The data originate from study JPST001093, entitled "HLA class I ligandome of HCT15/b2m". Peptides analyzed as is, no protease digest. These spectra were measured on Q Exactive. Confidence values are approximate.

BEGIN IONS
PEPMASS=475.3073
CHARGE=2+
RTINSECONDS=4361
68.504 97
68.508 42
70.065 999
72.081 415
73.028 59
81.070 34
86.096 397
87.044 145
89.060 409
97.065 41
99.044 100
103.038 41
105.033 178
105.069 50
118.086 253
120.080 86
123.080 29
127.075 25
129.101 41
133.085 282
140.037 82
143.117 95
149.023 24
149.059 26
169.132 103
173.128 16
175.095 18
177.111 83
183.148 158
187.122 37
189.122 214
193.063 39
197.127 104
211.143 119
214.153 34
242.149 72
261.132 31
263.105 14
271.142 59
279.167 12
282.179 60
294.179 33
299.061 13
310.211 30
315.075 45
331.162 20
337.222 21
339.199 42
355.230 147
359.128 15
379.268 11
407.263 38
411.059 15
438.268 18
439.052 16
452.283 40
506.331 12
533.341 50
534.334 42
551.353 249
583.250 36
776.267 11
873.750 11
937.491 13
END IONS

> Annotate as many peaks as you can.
{"imm(P)": 70.065, "imm(V)": 72.081, "imm(L/I)": 86.096, "y1": 118.086, "internal PV-CO": 169.132, "internal LP-CO": 183.148, "y2": 189.122, "internal PV": 197.127, "internal LP": 211.143, "a2": 214.153, "b2": 242.149, "internal PIA": 282.179, "internal PVP": 294.179, "internal LPV": 310.211, "b3-H2O": 337.222, "b3": 355.230, "internal LPVP": 407.263, "b4": 452.283, "b5-H2O": 533.341, "b5": 551.353}

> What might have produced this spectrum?
QLLPVPIAV
Probability correct: 0.98

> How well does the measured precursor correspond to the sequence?
The m/z calculates to 475.3077, so the error is -0.8 ppm.

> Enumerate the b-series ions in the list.
b2, b3, b4 and b5.

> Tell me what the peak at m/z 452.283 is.
m/z 452.283 corresponds to b4, i.e. the first 4 residues (QLLP), charge 1+.

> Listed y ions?
y1 and y2.